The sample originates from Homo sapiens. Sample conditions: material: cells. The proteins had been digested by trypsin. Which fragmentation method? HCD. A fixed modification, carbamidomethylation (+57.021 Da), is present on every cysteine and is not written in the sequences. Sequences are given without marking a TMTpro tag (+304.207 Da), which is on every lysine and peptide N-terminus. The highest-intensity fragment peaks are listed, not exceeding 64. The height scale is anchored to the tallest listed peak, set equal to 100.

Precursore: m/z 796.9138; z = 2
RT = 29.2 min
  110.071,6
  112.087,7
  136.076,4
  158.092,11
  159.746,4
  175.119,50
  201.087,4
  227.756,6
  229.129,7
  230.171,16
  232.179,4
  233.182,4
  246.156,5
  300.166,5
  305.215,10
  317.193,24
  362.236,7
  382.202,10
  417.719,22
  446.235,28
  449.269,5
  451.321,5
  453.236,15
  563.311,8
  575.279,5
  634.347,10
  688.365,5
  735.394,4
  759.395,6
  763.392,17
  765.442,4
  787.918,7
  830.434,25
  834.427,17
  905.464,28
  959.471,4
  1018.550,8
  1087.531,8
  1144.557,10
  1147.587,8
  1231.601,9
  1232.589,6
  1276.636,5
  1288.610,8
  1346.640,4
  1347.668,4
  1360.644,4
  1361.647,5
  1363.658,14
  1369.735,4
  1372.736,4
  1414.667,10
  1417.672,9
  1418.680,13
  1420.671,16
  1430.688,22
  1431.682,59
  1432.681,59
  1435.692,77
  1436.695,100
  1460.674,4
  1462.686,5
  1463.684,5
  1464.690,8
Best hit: GSGGAEAALEEAAR
Confidence in the match: 99%
Modifications: only the fixed ones
Chemical formula: C59[13C]7H110N18[15N]2O25
Intensity explained: 39%
From protein: Metallo-beta-lactamase domain-containing protein 1 (MBLAC1, A4D2B0)
Species: Homo sapiens
Order taken from the database: none
Fragment ions: 175.119 y1; 246.156 y2; 317.193 y3; 446.235 y4; 575.279 y5; 688.365 y6; 759.395 y7; 830.434 y8; 959.471 y9; 1087.531 y11; 1144.557 y12; 1231.601 y13; 362.236 b1; 449.269 b2; 563.311 b4; 634.347 b5; 763.392 b6; 834.427 b7; 905.464 b8; 1018.550 b9; 1147.587 b10; 1276.636 b11; 1347.668 b12; 158.092 y1-NH3; 229.129 y2-NH3; 300.166 y3-NH3; 735.394 a6; 787.918 precursor-H2O^2+; 112.087 immonium R-NH3; 305.215 cleaved tag